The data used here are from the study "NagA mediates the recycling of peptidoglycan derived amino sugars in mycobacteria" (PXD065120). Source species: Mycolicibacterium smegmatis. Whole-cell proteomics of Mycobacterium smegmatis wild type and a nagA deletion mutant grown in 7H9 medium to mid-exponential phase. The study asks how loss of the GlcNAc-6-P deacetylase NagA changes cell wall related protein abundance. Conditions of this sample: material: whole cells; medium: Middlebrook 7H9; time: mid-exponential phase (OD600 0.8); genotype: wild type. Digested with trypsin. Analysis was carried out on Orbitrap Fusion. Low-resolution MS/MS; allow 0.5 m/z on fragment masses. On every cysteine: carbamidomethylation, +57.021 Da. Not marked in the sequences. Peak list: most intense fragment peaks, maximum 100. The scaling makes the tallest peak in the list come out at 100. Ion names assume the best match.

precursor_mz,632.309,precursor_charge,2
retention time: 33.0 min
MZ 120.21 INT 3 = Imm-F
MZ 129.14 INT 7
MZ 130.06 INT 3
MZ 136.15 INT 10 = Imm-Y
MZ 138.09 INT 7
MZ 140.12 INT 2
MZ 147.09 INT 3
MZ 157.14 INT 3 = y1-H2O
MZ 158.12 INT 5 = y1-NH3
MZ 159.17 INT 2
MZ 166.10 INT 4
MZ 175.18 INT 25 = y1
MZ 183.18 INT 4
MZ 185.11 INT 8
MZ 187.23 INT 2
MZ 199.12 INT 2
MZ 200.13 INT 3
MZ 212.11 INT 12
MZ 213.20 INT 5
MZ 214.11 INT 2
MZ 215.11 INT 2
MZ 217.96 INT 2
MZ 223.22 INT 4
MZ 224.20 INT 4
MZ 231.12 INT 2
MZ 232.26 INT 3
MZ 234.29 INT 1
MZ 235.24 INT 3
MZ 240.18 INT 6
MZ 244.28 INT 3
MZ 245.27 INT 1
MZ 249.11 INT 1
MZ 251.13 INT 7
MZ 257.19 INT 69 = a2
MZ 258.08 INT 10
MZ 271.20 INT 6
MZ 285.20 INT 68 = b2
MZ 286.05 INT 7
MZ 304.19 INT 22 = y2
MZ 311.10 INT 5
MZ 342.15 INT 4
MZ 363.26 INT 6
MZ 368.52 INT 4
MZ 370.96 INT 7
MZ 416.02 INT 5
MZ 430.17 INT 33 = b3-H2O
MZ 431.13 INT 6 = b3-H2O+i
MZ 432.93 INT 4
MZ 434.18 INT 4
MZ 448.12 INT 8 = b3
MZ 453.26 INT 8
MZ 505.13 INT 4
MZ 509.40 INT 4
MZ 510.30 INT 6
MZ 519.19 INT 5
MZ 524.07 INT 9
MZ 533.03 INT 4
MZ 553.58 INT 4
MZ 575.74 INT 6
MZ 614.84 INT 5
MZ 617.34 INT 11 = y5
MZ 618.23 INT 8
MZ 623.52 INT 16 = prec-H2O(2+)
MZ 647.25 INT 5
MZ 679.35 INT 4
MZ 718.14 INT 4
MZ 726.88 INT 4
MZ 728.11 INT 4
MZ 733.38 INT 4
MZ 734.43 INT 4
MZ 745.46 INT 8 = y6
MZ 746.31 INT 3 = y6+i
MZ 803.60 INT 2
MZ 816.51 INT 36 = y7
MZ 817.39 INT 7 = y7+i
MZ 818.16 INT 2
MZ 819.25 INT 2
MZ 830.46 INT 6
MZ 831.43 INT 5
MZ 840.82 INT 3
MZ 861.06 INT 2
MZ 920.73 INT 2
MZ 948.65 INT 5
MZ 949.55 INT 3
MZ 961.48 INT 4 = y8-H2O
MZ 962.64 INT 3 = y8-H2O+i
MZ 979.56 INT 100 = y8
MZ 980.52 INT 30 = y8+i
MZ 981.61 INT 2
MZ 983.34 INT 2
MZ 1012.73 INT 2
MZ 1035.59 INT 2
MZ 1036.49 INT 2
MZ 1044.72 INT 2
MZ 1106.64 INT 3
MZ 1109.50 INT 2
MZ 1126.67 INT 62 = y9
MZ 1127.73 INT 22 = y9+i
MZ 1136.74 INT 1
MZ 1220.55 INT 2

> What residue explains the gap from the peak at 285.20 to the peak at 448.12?
The gap equals 162.92 and corresponds to tyrosine (Y), which has a residue mass of 163.06.

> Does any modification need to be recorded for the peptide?
No reportable modification.

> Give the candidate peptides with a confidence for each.
HFYAQALEER
Confidence in the match: confident
Other contenders: none

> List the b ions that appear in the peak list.
b2 and b3.

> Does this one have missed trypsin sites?
No missed sites.